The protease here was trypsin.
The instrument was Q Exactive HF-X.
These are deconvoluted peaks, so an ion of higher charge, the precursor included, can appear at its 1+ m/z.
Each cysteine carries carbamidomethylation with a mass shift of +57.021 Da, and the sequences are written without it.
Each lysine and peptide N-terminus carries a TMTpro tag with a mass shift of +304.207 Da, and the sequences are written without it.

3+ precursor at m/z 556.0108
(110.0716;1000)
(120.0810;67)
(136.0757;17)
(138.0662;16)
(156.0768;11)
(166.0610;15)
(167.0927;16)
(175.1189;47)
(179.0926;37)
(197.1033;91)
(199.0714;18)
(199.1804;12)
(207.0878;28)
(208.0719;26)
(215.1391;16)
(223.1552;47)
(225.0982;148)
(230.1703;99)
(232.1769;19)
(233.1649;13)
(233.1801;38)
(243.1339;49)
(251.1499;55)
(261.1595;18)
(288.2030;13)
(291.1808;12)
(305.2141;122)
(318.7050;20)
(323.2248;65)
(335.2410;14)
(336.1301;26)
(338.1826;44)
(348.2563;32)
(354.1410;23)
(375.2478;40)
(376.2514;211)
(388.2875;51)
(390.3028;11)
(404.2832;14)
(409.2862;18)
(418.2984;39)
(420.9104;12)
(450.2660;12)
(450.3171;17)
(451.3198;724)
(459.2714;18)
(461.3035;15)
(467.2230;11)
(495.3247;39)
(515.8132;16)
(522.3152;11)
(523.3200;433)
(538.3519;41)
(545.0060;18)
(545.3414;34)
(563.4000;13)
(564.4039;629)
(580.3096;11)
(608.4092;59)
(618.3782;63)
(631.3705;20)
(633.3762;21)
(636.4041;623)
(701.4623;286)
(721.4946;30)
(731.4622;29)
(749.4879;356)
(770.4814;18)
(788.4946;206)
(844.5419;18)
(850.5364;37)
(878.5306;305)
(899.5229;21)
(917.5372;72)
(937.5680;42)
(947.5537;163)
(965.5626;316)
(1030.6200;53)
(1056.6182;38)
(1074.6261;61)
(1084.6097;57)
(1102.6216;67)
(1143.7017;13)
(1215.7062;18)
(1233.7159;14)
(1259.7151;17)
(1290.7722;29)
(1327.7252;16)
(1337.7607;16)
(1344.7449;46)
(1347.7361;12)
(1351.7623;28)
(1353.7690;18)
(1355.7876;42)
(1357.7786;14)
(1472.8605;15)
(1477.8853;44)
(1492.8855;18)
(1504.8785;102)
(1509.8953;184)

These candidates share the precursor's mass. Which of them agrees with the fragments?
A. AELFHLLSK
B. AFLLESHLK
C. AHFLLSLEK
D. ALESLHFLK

Chosen: B (AFLLESHLK). Tally of matched b and y ions: 6 for A, 18 for B, 4 for C and 7 for D.

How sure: 0.99
Assignments: 110.0716 [Imm-H]; 120.0810 [Imm-F]; 197.1033 [internal-SH-28]; 207.0878 [internal-SH-18]; 215.1391 [internal-LE-28]; 223.1552 [internal-HL-28]; 225.0982 [internal-SH]; 233.1649 [internal-FL-28]; 243.1339 [internal-LE]; 251.1499 [internal-HL]; 261.1595 [internal-FL]; 305.2141 [intact tag]; 336.1301 [internal-ESH-18]; 338.1826 [internal-SHL]; 348.2563 [a1]; 354.1410 [internal-ESH]; 376.2514 [b1]; 450.2660 [y5-18^2]; 451.3198 [y1]; 459.2714 [y5^2]; 467.2230 [internal-LESH]; 495.3247 [a2]; 515.8132 [y6^2]; 523.3200 [b2]; 564.4039 [y2]; 608.4092 [a3]; 636.4041 [b3]; 701.4623 [y3]; 721.4946 [a4]; 749.4879 [b4]; 770.4814 [y4-18]; 788.4946 [y4]; 850.5364 [a5]; 878.5306 [b5]; 899.5229 [y5-18]; 917.5372 [y5]; 937.5680 [a6]; 947.5537 [b6-18]; 965.5626 [b6]; 1030.6200 [y6]; 1074.6261 [a7]; 1084.6097 [b7-18]; 1102.6216 [b7]; 1143.7017 [y7]; 1215.7062 [b8]; 1290.7722 [y8]